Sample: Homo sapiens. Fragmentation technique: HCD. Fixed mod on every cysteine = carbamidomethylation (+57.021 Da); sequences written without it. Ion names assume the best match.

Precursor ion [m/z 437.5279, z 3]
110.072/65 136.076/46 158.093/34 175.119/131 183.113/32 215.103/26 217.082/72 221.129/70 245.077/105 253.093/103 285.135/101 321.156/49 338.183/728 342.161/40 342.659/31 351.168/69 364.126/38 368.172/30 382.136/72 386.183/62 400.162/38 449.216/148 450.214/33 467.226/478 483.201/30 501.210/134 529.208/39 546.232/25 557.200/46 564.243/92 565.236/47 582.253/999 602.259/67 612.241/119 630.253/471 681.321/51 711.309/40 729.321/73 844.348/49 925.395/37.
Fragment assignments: 175.119 (y1 +R), 338.183 (y2 +Y), 467.226 (y3 +E), 582.253 (y4 +D), 681.321 (y5 +V), 925.395 (y7 +DE), 386.183 (b3 +TFH), 501.210 (b4 +D), 630.253 (b5 +E), 729.321 (b6 +V), 844.348 (b7 +D), 158.093 (y1-NH3), 321.156 (y2-NH3), 449.216 (y3-H2O), 564.243 (y4-H2O), 368.172 (b3-H2O), 483.201 (b4-H2O), 612.241 (b5-H2O), 711.309 (b6-H2O), 221.129 (a2), 602.259 (a5), 215.103 (internal VD), 217.082 (internal DE-CO), 245.077 (internal DE), 253.093 (internal HD), 285.135 (internal FH), 364.126 (internal HDE-H2O), 382.136 (internal HDE), 400.162 (internal FHD), 529.208 (internal FHDE), 110.072 (imm. H), 136.076 (imm. Y)
Suggested sequence: TFHDEVDEYR [very strong]
Monoisotopic mass: 1309.5575 Da
Cleavages seen: 7 of 9
Organism: Homo sapiens
Observed mass: 1309.562 Da